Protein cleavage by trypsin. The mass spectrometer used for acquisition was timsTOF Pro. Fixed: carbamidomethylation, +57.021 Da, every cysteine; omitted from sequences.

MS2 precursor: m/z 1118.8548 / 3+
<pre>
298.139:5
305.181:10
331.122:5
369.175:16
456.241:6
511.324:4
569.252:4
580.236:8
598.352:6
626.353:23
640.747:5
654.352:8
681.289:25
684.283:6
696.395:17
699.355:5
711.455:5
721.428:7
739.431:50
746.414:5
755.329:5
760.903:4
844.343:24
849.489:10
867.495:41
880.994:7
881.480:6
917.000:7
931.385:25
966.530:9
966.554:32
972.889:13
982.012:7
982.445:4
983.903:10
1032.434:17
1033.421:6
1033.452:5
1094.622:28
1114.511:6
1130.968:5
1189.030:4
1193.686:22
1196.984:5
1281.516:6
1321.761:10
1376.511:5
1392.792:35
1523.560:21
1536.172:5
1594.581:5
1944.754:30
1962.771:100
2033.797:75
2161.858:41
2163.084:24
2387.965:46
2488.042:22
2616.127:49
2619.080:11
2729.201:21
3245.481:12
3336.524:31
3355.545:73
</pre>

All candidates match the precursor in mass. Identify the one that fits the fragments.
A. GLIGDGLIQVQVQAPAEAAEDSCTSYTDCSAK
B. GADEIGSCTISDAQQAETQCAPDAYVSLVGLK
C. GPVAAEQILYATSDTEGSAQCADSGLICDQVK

A = GLIGDGLIQVQVQAPAEAAEDSCTSYTDCSAK.

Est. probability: 0.99
Peak labels: 298.139 = int. PAE, 305.181 = y3, 369.175 = int. APAE, 456.241 = b5, 569.252 = int. PAEAAE, 580.236 = y5, 598.352 = a7, 626.353 = b7, 681.289 = y6, 721.428 = b8-H2O, 739.431 = b8, 844.343 = y7, 849.489 = b9-H2O, 867.495 = b9, 931.385 = y8, 966.554 = b10, 972.889 = y18-H2O^2+, 1032.434 = y9, 1094.622 = b11, 1130.968 = y21^2+, 1193.686 = b12, 1321.761 = b13, 1376.511 = y12-H2O, 1392.792 = b14, 1523.560 = y13, 1536.172 = y29^2+, 1594.581 = y14, 1944.754 = y18-H2O, 1962.771 = y18, 2033.797 = y19, 2161.858 = y20, 2163.084 = b22, 2488.042 = y23, 2616.127 = y24, 2729.201 = y25